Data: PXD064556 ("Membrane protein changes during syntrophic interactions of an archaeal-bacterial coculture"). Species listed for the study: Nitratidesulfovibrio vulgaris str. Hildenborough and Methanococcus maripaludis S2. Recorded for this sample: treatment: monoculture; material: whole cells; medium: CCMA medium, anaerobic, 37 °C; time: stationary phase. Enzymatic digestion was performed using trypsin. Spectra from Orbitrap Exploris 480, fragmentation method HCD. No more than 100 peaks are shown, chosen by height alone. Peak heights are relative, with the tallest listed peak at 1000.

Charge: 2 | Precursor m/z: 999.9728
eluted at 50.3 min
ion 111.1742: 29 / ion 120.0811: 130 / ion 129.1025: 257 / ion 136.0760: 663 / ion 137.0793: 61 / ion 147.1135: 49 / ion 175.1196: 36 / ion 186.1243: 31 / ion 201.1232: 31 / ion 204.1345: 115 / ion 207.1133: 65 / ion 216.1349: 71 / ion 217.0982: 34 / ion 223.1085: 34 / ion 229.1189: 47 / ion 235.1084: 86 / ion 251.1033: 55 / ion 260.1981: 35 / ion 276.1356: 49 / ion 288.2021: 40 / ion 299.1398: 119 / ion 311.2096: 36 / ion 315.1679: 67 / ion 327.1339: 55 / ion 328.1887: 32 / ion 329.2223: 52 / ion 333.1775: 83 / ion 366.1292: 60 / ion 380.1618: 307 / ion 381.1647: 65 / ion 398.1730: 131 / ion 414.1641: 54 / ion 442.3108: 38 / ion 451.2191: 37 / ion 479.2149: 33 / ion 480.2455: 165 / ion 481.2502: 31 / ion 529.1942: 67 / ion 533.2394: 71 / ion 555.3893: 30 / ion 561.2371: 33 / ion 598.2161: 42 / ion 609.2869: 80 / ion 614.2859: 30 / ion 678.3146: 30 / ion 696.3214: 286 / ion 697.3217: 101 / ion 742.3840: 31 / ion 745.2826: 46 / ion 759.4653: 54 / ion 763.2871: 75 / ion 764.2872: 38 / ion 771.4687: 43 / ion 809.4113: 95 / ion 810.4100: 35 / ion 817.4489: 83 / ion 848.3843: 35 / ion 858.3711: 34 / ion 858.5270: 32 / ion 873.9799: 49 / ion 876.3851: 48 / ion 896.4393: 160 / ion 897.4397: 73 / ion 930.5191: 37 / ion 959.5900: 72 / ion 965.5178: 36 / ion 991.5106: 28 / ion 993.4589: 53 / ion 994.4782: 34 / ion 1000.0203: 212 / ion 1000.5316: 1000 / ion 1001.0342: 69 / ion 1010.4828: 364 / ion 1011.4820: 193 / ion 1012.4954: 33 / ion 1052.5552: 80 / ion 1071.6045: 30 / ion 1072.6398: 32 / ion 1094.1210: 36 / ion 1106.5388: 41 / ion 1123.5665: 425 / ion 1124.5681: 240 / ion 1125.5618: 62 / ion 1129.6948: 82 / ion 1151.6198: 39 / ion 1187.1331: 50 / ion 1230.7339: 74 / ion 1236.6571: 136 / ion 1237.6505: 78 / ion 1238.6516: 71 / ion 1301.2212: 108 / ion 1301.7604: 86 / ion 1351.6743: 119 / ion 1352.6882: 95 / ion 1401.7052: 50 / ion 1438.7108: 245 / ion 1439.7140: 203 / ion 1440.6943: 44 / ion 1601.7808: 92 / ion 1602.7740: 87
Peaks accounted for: y1 +K (147.1135) | y2 +G (204.1345) | y3 +E (333.1775) | y4 +F (480.2455) | y5 +E (609.2869) | y6 +S (696.3214) | y7 +I (809.4113) | y8 +S (896.4393) | y9 +N (1010.4828) | y10 +I (1123.5665) | y11 +I (1236.6571) | y12 +D (1351.6743) | y13 +S (1438.7108) | y14 +Y (1601.7808) | b2 +FS (235.1084) | b3 +Y (398.1730) | b4 +Y (561.2371) | b7 +SDI (876.3851) | y1-H2O (129.1025) | y2-H2O (186.1243) | y3-H2O (315.1679) | y6-H2O (678.3146) | y9-NH3 (993.4589) | y10-NH3 (1106.5388) | b2-H2O (217.0982) | b3-H2O (380.1618) | b6-H2O (745.2826) | b7-H2O (858.3711) | a2 (207.1133) | a4 (533.2394) | a7 (848.3843) | int. SI (201.1232) | int. SY-CO (223.1085) | int. SY (251.1033) | int. YY-CO (299.1398) | int. YY (327.1339) | int. YSD (366.1292) | int. SYY (414.1641) | int. YSDI (479.2149) | int. YYSD (529.1942) | imm(F) (120.0811) | imm(Y) (136.0760) | imm(Y) isotope (137.0793) | b3-H2O isotope (381.1647) | y4 isotope (481.2502) | y6 isotope (697.3217) | y7 isotope (810.4100) | y8 isotope (897.4397) | y9 isotope (1011.4820) | y10 isotope (1124.5681) | y10 2nd isotope (1125.5618) | y11 isotope (1237.6505) | y12 isotope (1352.6882) | y13 isotope (1439.7140) | y14 isotope (1602.7740)
Likeliest peptide: FSYYSDIINSISEFEGK, probability 99%
Molecular formula: C92H131N19O31
Monoisotopic mass: 1997.9258 Da
Matched intensity: 66%
Bonds covered: 15 of 16
Organism: Methanococcus maripaludis
Neutral mass: 1997.931 Da
Stretches of unproven order: F1-S2
Probably mixed in: LDVAAEYSVSMLSTAMALK, 2+, precursor 1000.51. Ions: b2 (229.1189) | y2 (260.1981) | b3 (328.1887) | y9 (965.5178) | y10 (1052.5552) | y11 (1151.6198) | y12 (1238.6516)